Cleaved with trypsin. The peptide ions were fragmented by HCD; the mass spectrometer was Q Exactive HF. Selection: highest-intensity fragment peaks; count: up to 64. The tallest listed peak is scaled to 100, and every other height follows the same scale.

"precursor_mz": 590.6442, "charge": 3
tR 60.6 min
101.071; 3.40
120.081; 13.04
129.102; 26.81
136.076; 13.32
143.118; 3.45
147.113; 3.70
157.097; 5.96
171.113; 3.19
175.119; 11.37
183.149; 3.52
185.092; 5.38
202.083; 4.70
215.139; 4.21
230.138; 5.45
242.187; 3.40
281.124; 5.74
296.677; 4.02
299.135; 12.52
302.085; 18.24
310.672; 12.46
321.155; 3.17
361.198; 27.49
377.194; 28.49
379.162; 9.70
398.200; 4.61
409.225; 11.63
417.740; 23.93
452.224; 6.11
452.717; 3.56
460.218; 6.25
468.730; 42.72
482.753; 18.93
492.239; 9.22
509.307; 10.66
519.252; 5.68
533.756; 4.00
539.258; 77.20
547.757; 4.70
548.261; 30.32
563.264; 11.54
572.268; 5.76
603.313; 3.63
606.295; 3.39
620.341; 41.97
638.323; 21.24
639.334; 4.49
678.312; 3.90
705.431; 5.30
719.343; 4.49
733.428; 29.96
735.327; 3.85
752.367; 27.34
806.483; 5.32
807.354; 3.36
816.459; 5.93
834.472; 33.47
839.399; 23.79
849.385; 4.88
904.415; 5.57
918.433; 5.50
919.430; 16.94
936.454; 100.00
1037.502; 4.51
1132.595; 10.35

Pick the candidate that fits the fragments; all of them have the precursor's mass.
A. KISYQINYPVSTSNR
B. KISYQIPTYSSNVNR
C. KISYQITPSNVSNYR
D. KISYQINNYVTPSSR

Answer: C
Count the b and y ions that match: 7 for A, 8 for B, 17 for C and 7 for D.

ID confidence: 99%
Peak assignments:
  175.119 y1+
  452.224 y3+
  539.258 y4+
  638.323 y5+
  752.367 y6+
  839.399 y7+
  936.454 y8+
  468.730 y8++
  1037.502 y9+
  519.252 y9++
  242.187 b2+
  620.341 b5+
  310.672 b5++
  733.428 b6+
  834.472 b7+
  417.740 b7++
  1132.595 b10+
  321.155 y2-NH3+
  918.433 y8-H2O+
  919.430 y8-NH3+
  460.218 y8-NH3++
  603.313 b5-NH3+
  816.459 b7-H2O+
  409.225 b7-NH3++
  705.431 a6+
  157.097 int. PS-CO
  185.092 int. PS
  202.083 int. SN
  215.139 int. IT
  281.124 int. PSN-H2O
  299.135 int. PSN
  379.162 int. SYQ
  101.071 Imm-Q
  136.076 Imm-Y